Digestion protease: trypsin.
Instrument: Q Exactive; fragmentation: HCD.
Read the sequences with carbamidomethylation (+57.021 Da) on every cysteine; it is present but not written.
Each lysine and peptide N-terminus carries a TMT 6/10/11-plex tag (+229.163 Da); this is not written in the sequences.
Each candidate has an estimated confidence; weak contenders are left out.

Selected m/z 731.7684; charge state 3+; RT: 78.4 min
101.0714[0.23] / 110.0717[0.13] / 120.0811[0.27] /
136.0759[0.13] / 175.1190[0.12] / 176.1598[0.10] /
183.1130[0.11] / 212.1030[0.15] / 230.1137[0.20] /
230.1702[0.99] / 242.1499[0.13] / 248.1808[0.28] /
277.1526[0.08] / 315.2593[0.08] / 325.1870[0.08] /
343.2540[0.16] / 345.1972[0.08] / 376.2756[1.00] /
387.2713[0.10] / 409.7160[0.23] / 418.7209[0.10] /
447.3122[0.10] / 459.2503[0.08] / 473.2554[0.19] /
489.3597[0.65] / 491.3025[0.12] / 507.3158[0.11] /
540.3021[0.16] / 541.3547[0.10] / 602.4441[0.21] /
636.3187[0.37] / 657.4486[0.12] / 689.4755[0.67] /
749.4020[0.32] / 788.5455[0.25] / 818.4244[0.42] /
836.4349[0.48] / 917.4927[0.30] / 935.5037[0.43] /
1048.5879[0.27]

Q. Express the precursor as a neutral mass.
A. Neutral mass: 2192.283 Da; formula: (m/z − 1.00728) × 3.

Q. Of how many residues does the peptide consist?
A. 15 amino acid residues.

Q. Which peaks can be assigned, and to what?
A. immonium Q at 101.07, immonium Y at 136.08, QT-H2O internal at 212.10, QT internal at 230.11, cleaved tag at 230.17, LQ internal at 242.15, YI internal at 277.15, b1 at 345.20, y1 at 376.28, b2 at 473.26, y2 at 489.36, y3 at 602.44, b3 at 636.32, y4 at 689.48, b4 at 749.40, y5 at 788.55, b5-H2O at 818.42, b5 at 836.43, b6-H2O at 917.49, b6 at 935.50, b7 at 1048.59

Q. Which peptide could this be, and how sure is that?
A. DQYISVLQTQVSLLK, confident